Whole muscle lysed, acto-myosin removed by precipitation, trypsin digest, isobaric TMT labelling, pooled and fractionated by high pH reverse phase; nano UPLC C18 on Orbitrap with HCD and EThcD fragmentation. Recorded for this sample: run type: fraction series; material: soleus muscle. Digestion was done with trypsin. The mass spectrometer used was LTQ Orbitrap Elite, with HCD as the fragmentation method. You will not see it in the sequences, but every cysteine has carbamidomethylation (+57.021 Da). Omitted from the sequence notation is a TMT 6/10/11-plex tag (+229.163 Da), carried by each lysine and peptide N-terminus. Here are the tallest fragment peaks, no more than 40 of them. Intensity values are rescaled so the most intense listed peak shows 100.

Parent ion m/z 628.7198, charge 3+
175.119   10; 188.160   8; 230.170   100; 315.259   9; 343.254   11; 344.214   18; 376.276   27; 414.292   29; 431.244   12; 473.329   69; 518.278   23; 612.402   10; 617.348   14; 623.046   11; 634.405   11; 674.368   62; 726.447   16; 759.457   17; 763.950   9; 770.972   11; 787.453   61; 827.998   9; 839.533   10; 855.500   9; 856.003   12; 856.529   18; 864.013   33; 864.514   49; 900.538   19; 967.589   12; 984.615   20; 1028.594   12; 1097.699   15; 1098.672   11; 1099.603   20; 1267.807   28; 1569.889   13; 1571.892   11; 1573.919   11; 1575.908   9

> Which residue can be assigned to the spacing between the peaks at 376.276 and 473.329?
The gap amounts to 97.053; the matching residue is proline (P) at residue mass 97.053.

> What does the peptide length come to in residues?
It has 13 residues.

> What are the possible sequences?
{"NSSVGLIQLNRPK": 0.99}

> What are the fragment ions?
376.276 → y1
473.329 → y2
984.615 → y6
1097.699 → y7
1267.807 → y9
634.405 → y9^2+
770.972 → y12^2+
344.214 → b1
431.244 → b2
518.278 → b3
617.348 → b4
674.368 → b5
787.453 → b6
900.538 → b7
1028.594 → b8
612.402 → y3-NH3
726.447 → y4-NH3
839.533 → y5-NH3
967.589 → y6-NH3
759.457 → a6
623.046 → precursor-NH3^3+
230.170 → whole tag

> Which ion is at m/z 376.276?
The ion y1 gives the peak at m/z 376.276; it corresponds to the last residue (K), charge 1+.

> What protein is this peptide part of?
Enoyl-CoA hydratase, mitochondrial (Echs1, Q8BH95), residues 44 to 56 (not unique: other genes encoding it, 1).

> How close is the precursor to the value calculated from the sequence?
The calculated value is m/z 628.7192, and the resulting error is +0.9 ppm.

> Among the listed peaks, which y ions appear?
y1, y2, y6, y7, y9 and y12.